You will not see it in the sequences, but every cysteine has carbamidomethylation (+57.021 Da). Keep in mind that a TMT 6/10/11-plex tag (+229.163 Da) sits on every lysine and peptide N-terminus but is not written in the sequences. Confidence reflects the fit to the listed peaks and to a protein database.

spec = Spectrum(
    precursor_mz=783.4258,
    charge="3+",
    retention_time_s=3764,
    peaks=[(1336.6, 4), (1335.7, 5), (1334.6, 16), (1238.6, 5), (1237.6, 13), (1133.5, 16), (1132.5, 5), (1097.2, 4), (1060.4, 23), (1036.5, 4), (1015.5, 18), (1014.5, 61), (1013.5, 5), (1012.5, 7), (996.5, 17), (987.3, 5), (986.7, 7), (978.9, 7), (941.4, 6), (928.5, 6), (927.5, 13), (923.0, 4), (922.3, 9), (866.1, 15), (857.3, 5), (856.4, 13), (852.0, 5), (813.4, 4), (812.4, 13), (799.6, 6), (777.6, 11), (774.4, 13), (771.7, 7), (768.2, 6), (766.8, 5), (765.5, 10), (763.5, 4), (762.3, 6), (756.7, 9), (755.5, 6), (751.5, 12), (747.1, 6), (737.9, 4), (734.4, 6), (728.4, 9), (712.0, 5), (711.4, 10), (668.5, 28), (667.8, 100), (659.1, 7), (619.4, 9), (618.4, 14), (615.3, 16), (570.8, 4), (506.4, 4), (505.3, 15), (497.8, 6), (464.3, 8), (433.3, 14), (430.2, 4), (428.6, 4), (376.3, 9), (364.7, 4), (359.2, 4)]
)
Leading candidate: AEGQLQASPPGAAEGHLEK
Match probability: 99%
Competing matches: none found
Modifications: only the fixed ones | Elemental formula: C96[13C]8H168N26[15N]2O33 | Monoisotopic mass: 2347.2538 Da | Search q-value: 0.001 | Organism: Homo sapiens | Neutral mass: 2347.256 Da | Order not fixed by the main ion series: A1-E2, G3-Q4, G11-A12
Ions assigned: 359.2 y1-NH3, 376.3 y1, 430.2 b2, 464.3 b7^2, 505.3 y2, 506.4 y2 13C, 570.8 y9^2, 615.3 b4, 618.4 y3, 667.8 y11^2, 711.4 y12^2 or b5-NH3, 728.4 b5, 737.9 y13-H2O^2, 755.5 y4, 777.6 precursor-H2O^3, 812.4 y5, 813.4 y5 13C, 856.4 b6, 857.3 b6 13C, 866.1 b16^2, 922.3 b17^2 or y16-H2O^2, 927.5 b7, 928.5 b7 13C, 941.4 y6, 996.5 b8-H2O, 1012.5 y7, 1013.5 y7 13C, 1014.5 b8, 1015.5 b8 13C, 1237.6 y10, 1238.6 y10 13C, 1334.6 y11, 1335.7 y11 13C

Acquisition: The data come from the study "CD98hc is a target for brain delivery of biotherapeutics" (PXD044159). Sample from Homo sapiens. The proteins were cleaved with trypsin. Fragment spectra were generated by CID and measured on Orbitrap Fusion. Fragment m/z values are accurate only to about 0.5.